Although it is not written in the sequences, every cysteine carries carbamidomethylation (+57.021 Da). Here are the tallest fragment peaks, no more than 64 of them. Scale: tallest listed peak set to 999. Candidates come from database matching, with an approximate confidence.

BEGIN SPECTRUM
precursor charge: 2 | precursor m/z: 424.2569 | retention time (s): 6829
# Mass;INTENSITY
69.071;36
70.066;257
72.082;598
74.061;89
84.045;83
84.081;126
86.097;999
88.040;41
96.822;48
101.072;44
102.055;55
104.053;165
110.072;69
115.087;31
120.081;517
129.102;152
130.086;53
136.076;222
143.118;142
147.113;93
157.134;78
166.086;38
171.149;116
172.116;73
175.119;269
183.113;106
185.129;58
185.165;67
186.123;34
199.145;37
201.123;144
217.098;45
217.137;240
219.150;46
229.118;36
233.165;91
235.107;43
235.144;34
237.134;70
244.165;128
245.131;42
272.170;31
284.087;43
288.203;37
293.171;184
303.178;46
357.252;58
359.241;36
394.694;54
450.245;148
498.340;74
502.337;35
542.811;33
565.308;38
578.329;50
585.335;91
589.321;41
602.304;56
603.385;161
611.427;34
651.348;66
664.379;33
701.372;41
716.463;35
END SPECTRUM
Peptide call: MLTTLIR (prob. 0.98)
Modifications: none | Monoisotopic mass: 846.4997 Da | Mass error: -0.5 ppm | Backbone bonds with an ion: 5 of 6 | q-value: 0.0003 | Measured neutral mass: 846.499 Da
Peak assignments: 74.061 imm(T), 86.097 imm(L/I), 104.053 imm(M), 175.119 y1, 217.137 a2, 245.131 b2, 288.203 y2, 502.337 y4, 603.385 y5, 716.463 y6

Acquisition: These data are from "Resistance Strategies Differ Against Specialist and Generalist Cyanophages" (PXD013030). Sample details: organism: Synechococcus; treatment: uninfected. Proteins were subjected to digestion with trypsin. Instrument and fragmentation method: Q Exactive, HCD.